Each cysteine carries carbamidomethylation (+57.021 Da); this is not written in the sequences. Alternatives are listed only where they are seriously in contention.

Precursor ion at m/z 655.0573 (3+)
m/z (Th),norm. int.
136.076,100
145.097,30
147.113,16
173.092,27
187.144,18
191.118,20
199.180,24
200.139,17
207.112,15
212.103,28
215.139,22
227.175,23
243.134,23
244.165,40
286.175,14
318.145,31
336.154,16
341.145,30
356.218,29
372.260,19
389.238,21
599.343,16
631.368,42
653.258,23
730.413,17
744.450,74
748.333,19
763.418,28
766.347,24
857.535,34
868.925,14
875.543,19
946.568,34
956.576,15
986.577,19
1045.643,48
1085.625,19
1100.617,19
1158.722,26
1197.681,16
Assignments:
147.11,y1
244.17,y2
372.26,y3
875.54,y7
946.57,y8
1045.64,y9
1158.72,y10
173.09,b2
336.15,b3
318.15,b3-H2O
145.10,a2
286.18,internal-ATI
136.08,imm Y
Peptide: ATYATIALIVAYNLLKPK
Probability: 0.99
PTMs: none; Molecular formula: C94H155N21O24; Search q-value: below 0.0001; From protein: Up-regulated during skeletal muscle growth protein 5 (100119798, A0A7M7G505); Species: Nasonia vitripennis; Neutral mass: 1962.150 Da; Order taken from the database: A1-T2, A4-L8, Y12-L15

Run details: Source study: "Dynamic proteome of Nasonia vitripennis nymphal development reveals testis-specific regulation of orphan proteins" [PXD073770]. Sample: Nasonia vitripennis. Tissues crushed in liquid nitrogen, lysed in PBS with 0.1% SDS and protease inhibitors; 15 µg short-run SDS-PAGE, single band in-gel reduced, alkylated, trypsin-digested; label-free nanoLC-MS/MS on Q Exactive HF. Peptides were generated by digestion with trypsin. The data come from Q Exactive HF.